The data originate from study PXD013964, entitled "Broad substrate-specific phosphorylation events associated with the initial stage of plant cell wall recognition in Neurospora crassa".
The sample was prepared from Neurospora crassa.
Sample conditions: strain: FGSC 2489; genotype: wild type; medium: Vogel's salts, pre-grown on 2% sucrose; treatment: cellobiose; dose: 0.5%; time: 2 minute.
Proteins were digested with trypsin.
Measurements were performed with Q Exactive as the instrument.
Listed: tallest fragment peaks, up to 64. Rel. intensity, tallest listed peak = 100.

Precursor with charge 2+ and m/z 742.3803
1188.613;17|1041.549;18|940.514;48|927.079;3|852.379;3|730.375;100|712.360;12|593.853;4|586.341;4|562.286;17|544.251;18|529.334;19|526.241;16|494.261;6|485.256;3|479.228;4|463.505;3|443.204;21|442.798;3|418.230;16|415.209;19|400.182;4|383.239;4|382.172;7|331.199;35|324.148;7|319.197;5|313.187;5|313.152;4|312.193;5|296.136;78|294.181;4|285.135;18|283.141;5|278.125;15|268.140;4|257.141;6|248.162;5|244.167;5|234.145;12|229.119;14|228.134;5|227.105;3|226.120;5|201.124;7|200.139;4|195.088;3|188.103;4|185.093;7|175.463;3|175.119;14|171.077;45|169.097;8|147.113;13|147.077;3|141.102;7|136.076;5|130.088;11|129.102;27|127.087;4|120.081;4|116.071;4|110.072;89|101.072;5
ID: TGHFTPIPAGSSPSK - 99%
Molecular formula: C66H102N18O21
Calculated mass: 1482.7467 Da
Matched intensity: 74%
Backbone bonds with an ion: 9 of 14
Taxon: Neurospora crassa
Stretches of unproven order: T1-H3, P6-I7, P8-A9, G10-S11
Identified fragments: 110.072 imm. H, 120.081 imm. F, 129.102 y1-18, 130.088 y1-17, 141.102 internal-PA-28, 147.113 y1, 169.097 internal-PA, 185.093 internal-SP, 195.088 internal-GH, 226.120 internal-PAG, 234.145 y2, 257.141 internal-HF-28, 268.140 a3, 278.125 b3-18, 285.135 internal-HF, 294.181 internal-TPI-18, 296.136 b3, 312.193 internal-TPI, 313.152 internal-PAGS, 313.187 y3-18, 331.199 y3, 400.182 internal-PAGSS, 415.209 a4, 418.230 y4, 443.204 b4, 526.241 b5-18, 544.251 b5, 562.286 y6, 712.360 y8-18, 730.375 y8, 940.514 y10, 1041.549 y11